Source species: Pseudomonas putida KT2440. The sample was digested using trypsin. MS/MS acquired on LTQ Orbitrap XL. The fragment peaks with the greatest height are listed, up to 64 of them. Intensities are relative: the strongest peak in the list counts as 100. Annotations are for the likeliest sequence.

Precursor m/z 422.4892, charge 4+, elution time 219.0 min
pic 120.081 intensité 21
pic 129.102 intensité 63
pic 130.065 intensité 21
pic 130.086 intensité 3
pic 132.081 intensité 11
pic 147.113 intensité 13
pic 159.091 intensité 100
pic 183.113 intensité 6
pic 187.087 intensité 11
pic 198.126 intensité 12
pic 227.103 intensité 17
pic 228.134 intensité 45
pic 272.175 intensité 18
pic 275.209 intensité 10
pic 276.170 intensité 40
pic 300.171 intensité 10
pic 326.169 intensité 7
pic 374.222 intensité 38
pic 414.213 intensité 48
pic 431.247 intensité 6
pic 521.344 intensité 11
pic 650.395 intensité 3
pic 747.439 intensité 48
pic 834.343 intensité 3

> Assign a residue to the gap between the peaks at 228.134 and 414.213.
The residue mass of tryptophan (W) is 186.079, which matches the gap of 186.079.

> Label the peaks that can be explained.
y_1 +K 147.113
y_2 +K 275.209
y_4 +VF 521.344
y_5 +E 650.395
y_6 +P 747.439
y_6++ 374.222
y_7++ +N 431.247
b_2 +IN 228.134
b_3 +W 414.213
y_1-H2O 129.102
y_1-NH3 130.086
int(PE) 227.103
int(WL-CO) 272.175
int(FK) 276.170
int(WL) 300.171
int(PEV) 326.169
imm F 120.081
imm W 159.091

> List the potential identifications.
INWLWINPEVFKK
Probability correct: 99%
Could also be: -

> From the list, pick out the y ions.
y1, y2, y4, y5, y6 and y7.

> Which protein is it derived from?
Mannose/glucose ABC transporter, glucose-binding periplasmic protein (gtsA, Q88P38), residues 147 to 159.

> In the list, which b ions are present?
b2 and b3.

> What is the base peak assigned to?
mz=159.091; ion=imm W; description=the immonium ion of tryptophan